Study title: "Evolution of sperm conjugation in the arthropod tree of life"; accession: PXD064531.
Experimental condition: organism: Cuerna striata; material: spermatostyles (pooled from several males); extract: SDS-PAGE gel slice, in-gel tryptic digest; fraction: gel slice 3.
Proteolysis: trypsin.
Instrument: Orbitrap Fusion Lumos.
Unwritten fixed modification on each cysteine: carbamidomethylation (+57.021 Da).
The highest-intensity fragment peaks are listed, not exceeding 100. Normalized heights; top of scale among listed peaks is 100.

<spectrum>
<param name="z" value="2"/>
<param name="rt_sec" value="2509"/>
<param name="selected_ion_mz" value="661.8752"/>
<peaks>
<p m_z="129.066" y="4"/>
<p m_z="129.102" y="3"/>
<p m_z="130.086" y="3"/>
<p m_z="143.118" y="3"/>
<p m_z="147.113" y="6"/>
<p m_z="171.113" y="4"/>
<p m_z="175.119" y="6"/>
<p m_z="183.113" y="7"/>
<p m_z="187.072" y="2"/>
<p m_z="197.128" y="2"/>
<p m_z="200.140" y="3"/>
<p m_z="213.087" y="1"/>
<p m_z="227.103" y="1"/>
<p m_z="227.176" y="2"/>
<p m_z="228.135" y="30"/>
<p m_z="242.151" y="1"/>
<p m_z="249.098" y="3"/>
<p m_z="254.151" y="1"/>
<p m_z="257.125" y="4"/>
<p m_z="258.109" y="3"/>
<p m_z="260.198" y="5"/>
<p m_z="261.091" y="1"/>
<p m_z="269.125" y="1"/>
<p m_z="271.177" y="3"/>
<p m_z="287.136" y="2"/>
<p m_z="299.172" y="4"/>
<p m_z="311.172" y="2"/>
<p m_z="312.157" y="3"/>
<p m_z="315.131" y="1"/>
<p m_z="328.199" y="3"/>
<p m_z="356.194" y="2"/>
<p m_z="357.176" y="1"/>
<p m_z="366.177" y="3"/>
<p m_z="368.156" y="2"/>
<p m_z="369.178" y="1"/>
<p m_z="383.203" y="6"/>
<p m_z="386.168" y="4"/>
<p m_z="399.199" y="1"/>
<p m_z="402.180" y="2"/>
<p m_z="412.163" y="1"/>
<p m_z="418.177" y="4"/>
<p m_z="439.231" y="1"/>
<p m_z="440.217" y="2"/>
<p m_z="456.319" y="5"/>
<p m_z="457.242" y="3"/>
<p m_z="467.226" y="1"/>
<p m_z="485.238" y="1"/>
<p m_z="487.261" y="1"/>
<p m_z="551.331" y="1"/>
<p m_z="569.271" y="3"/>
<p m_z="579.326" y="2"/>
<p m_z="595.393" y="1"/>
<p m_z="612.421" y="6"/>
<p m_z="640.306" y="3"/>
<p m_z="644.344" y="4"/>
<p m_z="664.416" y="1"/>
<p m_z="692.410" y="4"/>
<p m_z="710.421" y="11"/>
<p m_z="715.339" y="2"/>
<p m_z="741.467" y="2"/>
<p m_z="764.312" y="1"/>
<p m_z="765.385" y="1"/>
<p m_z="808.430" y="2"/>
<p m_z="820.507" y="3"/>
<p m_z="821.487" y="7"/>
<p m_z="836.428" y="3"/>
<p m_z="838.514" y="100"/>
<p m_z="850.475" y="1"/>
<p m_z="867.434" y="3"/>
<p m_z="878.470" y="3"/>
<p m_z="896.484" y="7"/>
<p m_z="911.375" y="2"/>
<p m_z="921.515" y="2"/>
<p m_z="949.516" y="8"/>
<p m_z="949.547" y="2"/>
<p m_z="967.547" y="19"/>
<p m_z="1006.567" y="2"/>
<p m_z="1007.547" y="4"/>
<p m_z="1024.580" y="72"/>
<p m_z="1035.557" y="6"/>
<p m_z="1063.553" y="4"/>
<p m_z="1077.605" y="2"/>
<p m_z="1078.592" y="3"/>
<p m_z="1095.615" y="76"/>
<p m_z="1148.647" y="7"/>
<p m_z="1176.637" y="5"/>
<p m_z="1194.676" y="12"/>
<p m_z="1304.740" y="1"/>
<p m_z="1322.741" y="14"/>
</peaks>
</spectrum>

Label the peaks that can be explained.
y1 +K	147.113
y2 +L	260.198
y4 +PV	456.319
y5 +R	612.421
y6 +E	741.467
y7 +P	838.514
y9 +GE	1024.580
y10 +A	1095.615
y11 +V	1194.676
b2 +GA	129.066
b3 +V	228.135
b4 +A	299.172
b5 +G	356.194
b6 +E	485.238
b9 +PER	867.434
b11 +PV	1063.553
b12 +L	1176.637
y1-H2O	129.102
y1-NH3	130.086
y5-NH3	595.393
y7-H2O	820.507
y7-NH3	821.487
y8-H2O	949.547
y9-H2O	1006.567
y9-NH3	1007.547
y10-H2O	1077.605
y10-NH3	1078.592
b6-H2O	467.226
a3	200.140
a4	271.177
a5	328.199
a6	457.242
a11	1035.557
a12	1148.647
parent	1322.741
int. AV-CO	143.118
int. AV	171.113
int. GE	187.072
int. PV	197.128
int. EP	227.103
int. AVA	242.151
int. AGE	258.109
int. VAGE	357.176
int. PER	383.203
int. PERPV	579.326
int. PERPVL	692.410

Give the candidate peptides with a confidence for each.
#1 GAVAGEPERPVLK: high, 99%

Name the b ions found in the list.
b2, b3, b4, b5, b6, b9, b11 and b12.

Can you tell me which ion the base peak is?
It is y7 at m/z 838.514: the last 7 residues (PERPVLK), charge 1+.